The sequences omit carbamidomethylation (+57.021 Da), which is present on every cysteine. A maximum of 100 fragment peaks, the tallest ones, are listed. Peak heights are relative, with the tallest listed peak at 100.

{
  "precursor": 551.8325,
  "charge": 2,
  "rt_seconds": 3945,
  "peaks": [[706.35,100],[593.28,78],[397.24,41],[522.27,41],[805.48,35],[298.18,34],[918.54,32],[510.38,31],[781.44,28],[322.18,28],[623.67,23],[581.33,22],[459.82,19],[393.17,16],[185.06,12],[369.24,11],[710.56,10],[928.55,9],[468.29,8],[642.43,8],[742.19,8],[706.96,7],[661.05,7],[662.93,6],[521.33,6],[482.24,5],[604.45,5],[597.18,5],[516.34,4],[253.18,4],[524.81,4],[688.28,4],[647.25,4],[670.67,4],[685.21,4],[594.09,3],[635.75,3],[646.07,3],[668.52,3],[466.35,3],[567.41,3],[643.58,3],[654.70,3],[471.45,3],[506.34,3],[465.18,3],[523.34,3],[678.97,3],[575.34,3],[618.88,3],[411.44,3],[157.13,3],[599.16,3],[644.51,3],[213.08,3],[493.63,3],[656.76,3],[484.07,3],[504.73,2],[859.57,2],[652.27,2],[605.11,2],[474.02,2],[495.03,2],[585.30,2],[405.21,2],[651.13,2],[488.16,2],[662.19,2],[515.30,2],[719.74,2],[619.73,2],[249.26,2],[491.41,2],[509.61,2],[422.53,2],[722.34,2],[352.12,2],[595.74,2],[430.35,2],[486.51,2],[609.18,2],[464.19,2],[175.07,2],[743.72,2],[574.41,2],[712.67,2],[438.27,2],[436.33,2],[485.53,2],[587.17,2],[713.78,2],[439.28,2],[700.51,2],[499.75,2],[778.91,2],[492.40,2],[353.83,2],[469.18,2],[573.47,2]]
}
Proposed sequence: AILVIAEAFR 99%
Modified residues: none | Molecular formula: C52H87N13O13 | Precursor mass error: -3.8 ppm | Intensity explained: 68% | Bonds covered: 8 of 9 | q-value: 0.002 | Measured neutral mass: 1101.650 Da
Ion assignments: y2 +FR at 322.18, y3 +A at 393.17, y4 +E at 522.27, y5 +A at 593.28, y6 +I at 706.35, y7 +V at 805.48, y8 +L at 918.54, y8++ at 459.82, b2 +AI at 185.06, b3 +L at 298.18, b4 +V at 397.24, b5 +I at 510.38, b6 +A at 581.33, b7 +E at 710.56, b8 +A at 781.44, b9 +F at 928.55, y5-H2O at 575.34, a4 at 369.24, y4 isotope at 523.34, y5 isotope at 594.09

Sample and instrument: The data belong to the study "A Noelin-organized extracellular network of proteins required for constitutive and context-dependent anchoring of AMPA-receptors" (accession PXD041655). Species listed for the study: Mus musculus and Rattus norvegicus. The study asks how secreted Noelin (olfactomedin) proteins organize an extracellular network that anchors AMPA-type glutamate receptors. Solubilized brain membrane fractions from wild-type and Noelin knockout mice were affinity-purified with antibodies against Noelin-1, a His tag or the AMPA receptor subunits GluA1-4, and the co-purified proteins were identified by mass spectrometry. Conditions of this sample: method: Orbitrap Elite, nanoLC-MS/MS, CID top-10, positive; genotype: wild type; treatment: affinity purification with anti-GluA1-4 antibody mix. The digestion used trypsin. Peptide fragmentation: CID. MS2 resolution: low (0.5 m/z tolerance).